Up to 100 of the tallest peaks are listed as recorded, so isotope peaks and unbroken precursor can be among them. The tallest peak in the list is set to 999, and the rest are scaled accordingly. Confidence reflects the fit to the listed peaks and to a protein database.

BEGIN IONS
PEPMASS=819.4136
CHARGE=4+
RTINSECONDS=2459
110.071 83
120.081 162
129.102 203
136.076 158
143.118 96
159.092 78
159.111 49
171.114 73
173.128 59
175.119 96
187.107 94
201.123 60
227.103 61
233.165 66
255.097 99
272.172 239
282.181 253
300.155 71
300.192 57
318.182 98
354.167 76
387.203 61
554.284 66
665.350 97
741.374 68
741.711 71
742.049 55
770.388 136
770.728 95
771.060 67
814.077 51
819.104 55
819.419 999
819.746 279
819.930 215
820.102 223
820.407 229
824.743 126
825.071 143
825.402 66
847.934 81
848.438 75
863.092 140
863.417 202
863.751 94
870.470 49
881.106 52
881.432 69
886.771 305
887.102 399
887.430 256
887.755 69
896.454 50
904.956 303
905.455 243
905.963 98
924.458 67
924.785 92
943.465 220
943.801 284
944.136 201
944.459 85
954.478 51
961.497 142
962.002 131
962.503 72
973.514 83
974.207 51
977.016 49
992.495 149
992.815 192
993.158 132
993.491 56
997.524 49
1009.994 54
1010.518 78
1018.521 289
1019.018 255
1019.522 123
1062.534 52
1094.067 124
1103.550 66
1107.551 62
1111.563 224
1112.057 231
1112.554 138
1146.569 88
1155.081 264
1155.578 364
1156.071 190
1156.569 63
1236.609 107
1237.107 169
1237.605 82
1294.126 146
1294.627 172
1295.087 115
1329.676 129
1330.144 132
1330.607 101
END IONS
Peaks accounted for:
mz,ion
175.119,y1 +R
847.934,y14^2
904.956,y15^2 +N
961.497,y16^2 +I
1018.521,y17^2 +N
1111.563,y18^2 +W
741.374,y18^3
1155.081,y19^2 +S
770.388,y19^3
1236.609,y20^2 +Y
824.743,y20^3
1294.126,y21^2 +D
863.092,y21^3
886.771,y22^3 +A
924.458,y23^3 +L
943.465,y24^3 +G
992.495,y25^3 +F
187.107,b2 +VS
300.192,b3 +L
1330.144,b23^2
896.454,y15-NH3^2
1009.994,y17-NH3^2
1146.569,y19-NH3^2
282.181,b3-H2O
159.111,a2
819.419,p^4
143.118,internal GL-CO
171.114,internal GL
173.128,internal SL-CO
201.123,internal SL
300.155,internal LAD
318.182,internal LFG
120.081,Imm-F
136.076,Imm-Y
159.092,Imm-W
741.711,y18^3 M+1
742.049,y18^3 M+2
770.728,y19^3 M+1
771.060,y19^3 M+2
825.071,y20^3 M+1
825.402,y20^3 M+2
848.438,y14^2 M+1
887.102,y22^3 M+1
887.430,y22^3 M+2
905.455,y15^2 M+1
905.963,y15^2 M+2
924.785,y23^3 M+1
943.801,y24^3 M+1
944.136,y24^3 M+2
962.002,y16^2 M+1
962.503,y16^2 M+2
1019.018,y17^2 M+1
1019.522,y17^2 M+2
1112.057,y18^2 M+1
1112.554,y18^2 M+2
1155.578,y19^2 M+1
1156.071,y19^2 M+2
1156.569,y19^2 M+3
1237.107,y20^2 M+1
1237.605,y20^2 M+2
1294.627,y21^2 M+1
ID: VSLFGLADYSWNINGFKSEESWKEGVRR (confidence 99%)
PTMs: none; Formula: C149H220N40O44; Monoisotopic mass: 3273.6207 Da; Precursor mass error: +1.4 ppm; Intensity explained: 70%; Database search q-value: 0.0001; Protein match: Hyalurononglucosaminidase (Amuc_0052, B2ULA9); Residues: 383-410; Species: Akkermansia muciniphila; Stretches of unproven order: V1-S2, G15-K23, E24-R27

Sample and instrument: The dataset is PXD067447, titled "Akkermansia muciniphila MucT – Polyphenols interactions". Sample species: Akkermansia muciniphila ATCC BAA-835. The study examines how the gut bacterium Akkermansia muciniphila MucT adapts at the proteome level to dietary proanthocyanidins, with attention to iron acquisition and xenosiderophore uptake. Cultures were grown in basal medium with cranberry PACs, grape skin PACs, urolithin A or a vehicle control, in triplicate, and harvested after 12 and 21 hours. Conditions of this sample: strain: MucT (ATCC BAA-835); material: cells; medium: basal medium; treatment: vehicle control; time: 12 h. Peptides were generated by digestion with trypsin. Setup: Orbitrap Exploris 480, HCD.